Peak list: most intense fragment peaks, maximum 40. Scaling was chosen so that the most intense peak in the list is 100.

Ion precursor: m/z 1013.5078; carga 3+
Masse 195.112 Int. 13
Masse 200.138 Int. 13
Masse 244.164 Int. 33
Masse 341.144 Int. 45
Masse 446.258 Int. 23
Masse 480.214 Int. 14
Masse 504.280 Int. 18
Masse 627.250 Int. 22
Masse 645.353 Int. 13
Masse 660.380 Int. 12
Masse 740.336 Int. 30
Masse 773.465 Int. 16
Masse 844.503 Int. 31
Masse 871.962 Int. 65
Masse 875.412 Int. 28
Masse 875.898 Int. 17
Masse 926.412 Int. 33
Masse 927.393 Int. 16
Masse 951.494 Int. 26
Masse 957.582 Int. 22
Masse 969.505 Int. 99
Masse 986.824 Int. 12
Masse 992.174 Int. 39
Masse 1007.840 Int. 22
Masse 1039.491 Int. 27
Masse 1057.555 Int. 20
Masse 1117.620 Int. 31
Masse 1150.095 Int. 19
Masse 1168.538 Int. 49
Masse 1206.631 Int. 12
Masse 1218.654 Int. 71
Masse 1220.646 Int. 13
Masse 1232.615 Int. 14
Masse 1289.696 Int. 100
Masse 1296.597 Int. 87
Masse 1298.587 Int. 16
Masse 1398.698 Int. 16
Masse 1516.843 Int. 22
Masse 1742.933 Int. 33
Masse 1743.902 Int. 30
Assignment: NIDHM[+15.9949]LWLEQPENIATC[+57.0215]IALRPYPK
Chance of being right: 0.99
PTMs: oxidation on M5 and carbamidomethylation on C17; Chemical formula: C136H212N36O39S2; Calculated monoisotopic mass: 3037.5154 Da; Error: -4.5 ppm; Backbone bonds with an ion: 16 of 24; Neutral mass: 3037.502 Da
Assignments: 1289.696 y11, 1296.597 b10, 1218.654 y10, 871.962 y15 2+, 1168.538 b9, 341.144 internal-PEN, 992.174 precursor-CH4SO 3+, 1742.933 y15, 244.164 y2, 926.412 b7, 844.503 y7, 1117.620 y9, 740.336 b6, 875.412 b14 2+, 1039.491 b8, 1007.840 precursor-NH3 3+, 627.250 b5, 957.582 y8, 1150.095 y19 2+, 504.280 y4, 773.465 y6, 480.214 b4, 200.138 a2, 645.353 y11 2+, 660.380 y5, 1206.631 y20 2+

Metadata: Sample: Homo sapiens. The enzyme used for digestion was trypsin. Precursor fragmentation: HCD.